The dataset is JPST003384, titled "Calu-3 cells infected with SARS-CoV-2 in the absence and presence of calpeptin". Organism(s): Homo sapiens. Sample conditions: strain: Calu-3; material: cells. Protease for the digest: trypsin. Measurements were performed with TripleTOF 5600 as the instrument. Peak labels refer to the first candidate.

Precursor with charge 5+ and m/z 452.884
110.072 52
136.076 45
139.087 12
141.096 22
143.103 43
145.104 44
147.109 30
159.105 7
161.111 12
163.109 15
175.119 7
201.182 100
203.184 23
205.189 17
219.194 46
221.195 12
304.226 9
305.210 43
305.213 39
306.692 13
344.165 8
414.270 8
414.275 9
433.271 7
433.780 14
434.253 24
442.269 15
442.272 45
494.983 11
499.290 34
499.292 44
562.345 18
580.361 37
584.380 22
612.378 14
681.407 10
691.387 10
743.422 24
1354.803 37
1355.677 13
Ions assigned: 580.361 y2 +EK(itraq8), 681.407 y3 +T, 433.271 y6+++ +SK(itraq8)P, 434.253 b1 +(itraq8)-E, 433.780 b2++ +K(itraq8), 494.983 b5+++ +PSK(itraq8), 562.345 y2-H2O, 305.213 cleaved tag
Top candidate: (itraq8)-EK(itraq8)PSK(itraq8)PTEK(itraq8)
ID confidence: 0.90
PTMs: an iTRAQ 8-plex tag on the N-terminus, an iTRAQ 8-plex tag on K2, an iTRAQ 8-plex tag on K5 and an iTRAQ 8-plex tag on K9; Matched intensity: 16%; Bonds covered: 6 of 8; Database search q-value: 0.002; Taxon: Homo sapiens; Measured neutral mass: 2259.384 Da; Order taken from the database: S4-K5, E8-K9